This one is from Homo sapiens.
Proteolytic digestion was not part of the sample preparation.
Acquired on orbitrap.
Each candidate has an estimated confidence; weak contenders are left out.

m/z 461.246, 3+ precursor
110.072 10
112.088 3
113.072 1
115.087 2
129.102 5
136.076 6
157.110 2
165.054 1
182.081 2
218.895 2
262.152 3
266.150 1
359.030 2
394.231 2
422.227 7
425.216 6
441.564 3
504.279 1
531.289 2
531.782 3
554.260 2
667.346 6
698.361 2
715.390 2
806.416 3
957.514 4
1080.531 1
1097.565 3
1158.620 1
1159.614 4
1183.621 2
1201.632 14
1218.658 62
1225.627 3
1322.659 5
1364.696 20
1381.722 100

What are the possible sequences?
RQHHRLESRY
P(correct): 99%

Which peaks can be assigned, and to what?
prec 1381.722 | imm H 110.072 | b3 422.227 | y3 425.216 | y5 667.346 | imm Y 136.076 | b7 957.514 | y6-NH3 806.416 | imm R-NH3 112.088 | y8 1097.565 | y9 1225.627 | b9-NH3 1183.621 | b5 715.390 | b5-NH3 698.361 | a3 394.231 | y1 182.081 | y4 554.260 | y8-NH3 1080.531

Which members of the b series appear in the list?
b3, b5 and b7.

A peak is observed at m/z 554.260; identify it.
m/z 554.260 is due to y4, that is, the last 4 residues (ESRY), charge 1+.

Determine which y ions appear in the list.
y1, y3, y4, y5, y8 and y9.

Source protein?
Protein furry homolog-like (FRYL, O94915), residues 1523 to 1532.